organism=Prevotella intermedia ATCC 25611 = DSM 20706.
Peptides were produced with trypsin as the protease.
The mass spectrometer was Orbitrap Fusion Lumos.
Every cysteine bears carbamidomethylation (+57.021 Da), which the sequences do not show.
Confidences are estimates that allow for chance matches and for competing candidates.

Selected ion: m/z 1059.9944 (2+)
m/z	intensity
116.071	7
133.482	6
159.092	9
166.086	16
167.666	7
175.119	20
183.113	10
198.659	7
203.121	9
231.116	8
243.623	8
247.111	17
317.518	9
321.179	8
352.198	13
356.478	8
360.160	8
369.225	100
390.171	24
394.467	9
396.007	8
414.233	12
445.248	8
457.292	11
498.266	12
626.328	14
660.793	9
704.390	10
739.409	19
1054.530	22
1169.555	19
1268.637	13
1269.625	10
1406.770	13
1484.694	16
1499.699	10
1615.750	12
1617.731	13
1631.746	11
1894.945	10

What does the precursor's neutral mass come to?
2117.974 Da, the result of (m/z minus 1.00728) times 2.

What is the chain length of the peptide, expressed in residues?
Residue count: 17.

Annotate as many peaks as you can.
y(1) +R at 175.119, y(3) +PP at 369.225, y(4) +E at 498.266, y(5) +Q at 626.328, y(6) +I at 739.409, y(8) +EW at 1054.530, y(9) +D at 1169.555, y(10) +V at 1268.637, b(2) +VM(+15.99) at 247.111, y(3)-NH3 at 352.198, b(2)-CH4SO at 183.113, internal M(+15.99)EL at 390.171, immonium W at 159.092

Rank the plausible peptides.
VM(+15.99)ELM(+15.99)NTVDEWIQEPPR
Match confidence: 99%

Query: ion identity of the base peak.
The ion at m/z 369.225 is y(3), corresponding to the last 3 residues (PPR), charge 1+.

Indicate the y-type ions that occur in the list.
y1, y3, y4, y5, y6, y8, y9 and y10.

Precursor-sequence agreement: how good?
Since the calculated m/z is 1059.9954, the error works out to -0.9 ppm.

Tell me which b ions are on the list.
b2.